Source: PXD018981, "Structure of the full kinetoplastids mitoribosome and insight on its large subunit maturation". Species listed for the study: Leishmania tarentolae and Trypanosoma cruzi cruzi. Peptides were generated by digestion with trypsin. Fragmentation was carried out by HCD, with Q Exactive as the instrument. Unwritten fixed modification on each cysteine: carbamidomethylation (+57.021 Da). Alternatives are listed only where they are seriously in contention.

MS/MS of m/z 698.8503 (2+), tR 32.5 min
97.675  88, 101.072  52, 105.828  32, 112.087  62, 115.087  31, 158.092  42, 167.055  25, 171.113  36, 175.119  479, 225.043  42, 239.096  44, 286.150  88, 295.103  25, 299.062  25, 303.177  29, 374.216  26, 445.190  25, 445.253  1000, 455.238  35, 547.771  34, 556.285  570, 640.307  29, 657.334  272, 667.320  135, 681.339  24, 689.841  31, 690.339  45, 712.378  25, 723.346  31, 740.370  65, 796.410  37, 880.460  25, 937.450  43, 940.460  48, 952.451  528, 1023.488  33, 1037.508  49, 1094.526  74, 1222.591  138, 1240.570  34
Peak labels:
- 101.072: imm. Q
- 112.087: imm. R-NH3
- 158.092: y1-NH3
- 171.113: b2
- 175.119: y1
- 286.150: y2-NH3
- 303.177: y2
- 374.216: y3
- 445.253: y4
- 547.771: b12++
- 556.285: y11++
- 640.307: y6-NH3
- 657.334: y6
- 689.841: prec-H2O++
- 690.339: prec-NH3++
- 712.378: a8
- 723.346: b8-NH3
- 740.370: b8
- 796.410: y7-NH3
- 940.460: y9-NH3
- 952.451: b10
- 1023.488: b11
- 1037.508: y10-NH3
- 1094.526: b12
- 1222.591: b13
Candidates, best first:
- LGDGPGSRPDAAQR, 99%
Elemental formula: C56H93N21O21; Matched intensity: 86%; Bonds covered: 7 of 13; Organism: Leishmania tarentolae; Neutral mass: 1395.686 Da; Residues whose order the peaks leave open: L1-G2, G4-R8, P9-D10